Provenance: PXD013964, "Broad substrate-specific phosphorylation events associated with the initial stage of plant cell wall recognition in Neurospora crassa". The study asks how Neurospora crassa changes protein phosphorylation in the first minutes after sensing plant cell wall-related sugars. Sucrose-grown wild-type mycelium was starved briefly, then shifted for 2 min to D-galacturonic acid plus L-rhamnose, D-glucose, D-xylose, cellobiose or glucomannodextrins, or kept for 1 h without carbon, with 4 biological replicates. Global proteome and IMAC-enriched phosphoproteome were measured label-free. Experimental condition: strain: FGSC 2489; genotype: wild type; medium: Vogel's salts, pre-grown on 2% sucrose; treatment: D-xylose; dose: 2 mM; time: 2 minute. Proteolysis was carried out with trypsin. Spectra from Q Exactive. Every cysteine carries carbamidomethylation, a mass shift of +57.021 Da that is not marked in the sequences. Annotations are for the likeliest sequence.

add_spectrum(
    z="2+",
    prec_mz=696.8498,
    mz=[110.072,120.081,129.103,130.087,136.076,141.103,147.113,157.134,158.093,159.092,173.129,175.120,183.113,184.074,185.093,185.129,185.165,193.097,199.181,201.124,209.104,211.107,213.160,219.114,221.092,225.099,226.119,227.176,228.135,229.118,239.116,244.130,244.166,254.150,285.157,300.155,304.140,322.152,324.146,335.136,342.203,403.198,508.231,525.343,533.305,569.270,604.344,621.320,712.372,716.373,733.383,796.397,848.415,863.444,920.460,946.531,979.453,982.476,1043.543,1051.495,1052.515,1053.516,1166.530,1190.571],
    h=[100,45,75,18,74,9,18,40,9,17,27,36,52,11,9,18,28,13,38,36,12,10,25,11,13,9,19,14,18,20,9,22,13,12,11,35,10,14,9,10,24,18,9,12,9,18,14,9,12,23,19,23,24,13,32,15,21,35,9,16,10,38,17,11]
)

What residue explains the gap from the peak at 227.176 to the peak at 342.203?
For a gap of 115.027, the match is aspartate (D), with residue mass 115.027.

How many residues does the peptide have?
The peptide has 12 residues.

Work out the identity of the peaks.
- 175.12: y1+
- 716.37: y6+
- 863.44: y7+
- 920.46: y8+
- 1051.50: y9+
- 1166.53: y10+
- 227.18: b2+
- 342.20: b3+
- 158.09: y1-NH3+
- 199.18: a2+
- 120.08: immonium F

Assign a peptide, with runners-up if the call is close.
{"LLDMGFANELNR": "firm, 99%"}

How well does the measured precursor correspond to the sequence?
The m/z should be 696.8506 in theory, so the error is -1.2 ppm.